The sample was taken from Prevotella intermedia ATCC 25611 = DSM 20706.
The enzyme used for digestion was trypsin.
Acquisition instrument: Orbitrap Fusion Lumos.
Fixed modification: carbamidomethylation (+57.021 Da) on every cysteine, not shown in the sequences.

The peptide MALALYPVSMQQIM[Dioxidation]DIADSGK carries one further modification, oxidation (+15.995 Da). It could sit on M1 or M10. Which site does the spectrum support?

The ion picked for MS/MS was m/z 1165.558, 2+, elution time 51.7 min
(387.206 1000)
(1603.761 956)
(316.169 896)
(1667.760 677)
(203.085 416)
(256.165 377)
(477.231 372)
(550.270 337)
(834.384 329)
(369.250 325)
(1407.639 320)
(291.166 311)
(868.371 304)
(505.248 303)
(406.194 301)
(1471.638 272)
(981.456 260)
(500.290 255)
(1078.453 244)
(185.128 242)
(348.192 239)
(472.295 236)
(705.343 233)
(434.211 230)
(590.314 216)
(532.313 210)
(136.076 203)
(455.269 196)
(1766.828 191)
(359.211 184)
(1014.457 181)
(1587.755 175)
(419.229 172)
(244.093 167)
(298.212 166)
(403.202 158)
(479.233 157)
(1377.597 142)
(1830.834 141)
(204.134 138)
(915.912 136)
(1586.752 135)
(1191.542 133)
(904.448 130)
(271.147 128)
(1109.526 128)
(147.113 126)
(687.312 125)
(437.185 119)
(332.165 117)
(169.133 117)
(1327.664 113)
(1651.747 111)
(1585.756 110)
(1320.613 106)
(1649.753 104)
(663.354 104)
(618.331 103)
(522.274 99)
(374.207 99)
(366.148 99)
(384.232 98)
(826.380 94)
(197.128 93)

The peptide is MALALYPVSM[Oxidation]QQIM[Dioxidation]DIADSGK; the site is M10. On the basis of b3 at 316.169, b4 at 387.206 and y15 at 1667.760, the site that fits is M10, not M1.

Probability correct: 90%
Assigned peaks: 147.113 is y1 +K; 204.134 is y2 +G; 291.166 is y3 +S; 406.194 is y4 +D; 477.231 is y5 +A; 590.314 is y6 +I; 705.343 is y7 +D; 868.371 is y8 +M[Dioxidation]; 981.456 is y9 +I; 1471.638 is y13; 1667.760 is y15 +PV; 834.384 is y15++; 1830.834 is y16 +Y; 915.912 is y16++; 203.085 is b2 +MA; 316.169 is b3 +L; 387.206 is b4 +A; 500.290 is b5 +L; 663.354 is b6 +Y; 1320.613 is y12-CH4SO; 1407.639 is y13-CH4SO; 1603.761 is y15-CH4SO; 1649.753 is y15-H2O; 1766.828 is y16-CH4SO; 359.211 is a4; 472.295 is a5; 169.133 is int PV-CO; 185.128 is int AL; 197.128 is int PV; 256.165 is int ALA; 298.212 is int LAL; 348.192 is int ALY; 369.250 is int ALAL; 374.207 is int LYP; 687.312 is int PVSM[Oxidation]QQ; 136.076 is immonium Y